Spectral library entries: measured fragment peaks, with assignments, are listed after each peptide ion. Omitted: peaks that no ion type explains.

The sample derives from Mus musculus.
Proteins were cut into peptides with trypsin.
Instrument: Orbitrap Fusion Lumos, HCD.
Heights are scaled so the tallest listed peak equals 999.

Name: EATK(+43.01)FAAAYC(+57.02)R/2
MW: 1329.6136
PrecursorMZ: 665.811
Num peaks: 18
120.081 193 imm F
173.092 79 a(2)
175.119 87 y(1)
183.076 61 b(2)-H2O
201.087 83 b(2)
273.155 55 int(TK(+43.01))
284.124 68 b(3)-H2O
318.123 38 y(2)-NH3
335.148 87 y(2)
455.224 55 b(4)-H2O
569.247 284 y(4)
640.288 557 y(5)
711.325 876 y(6)
858.393 999 y(7)
1012.472 65 y(8)-NH3
1029.496 63 y(8)
1113.522 54 y(9)-NH3
1130.539 40 y(9)
How sure: probable, 90%

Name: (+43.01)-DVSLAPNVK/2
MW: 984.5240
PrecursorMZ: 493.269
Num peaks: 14
129.102 140 y(1)-H2O
147.112 141 y(1)
159.040 147 b(1)
246.183 82 y(2)
258.108 401 b(2)
311.171 172 int(PNV)
327.130 566 b(3)-H2O
343.193 75 y(3)-NH3
345.142 137 b(3)
440.208 94 b(4)-H2O
457.277 852 y(4)
528.313 752 y(5)
641.402 372 y(6)
728.430 999 y(7)
How sure: probable, 90%

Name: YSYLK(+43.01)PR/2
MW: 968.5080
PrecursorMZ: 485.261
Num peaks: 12
136.076 999 imm Y
157.110 133 y(1)-H2O
175.119 372 y(1)
223.107 329 a(2)
251.103 154 b(2)
255.143 120 y(2)-NH3
272.174 237 y(2)
443.274 210 y(3)
556.362 342 y(4)
719.433 446 y(5)
788.438 111 y(6)-H2O
806.448 283 y(6)
How sure: probable, 90%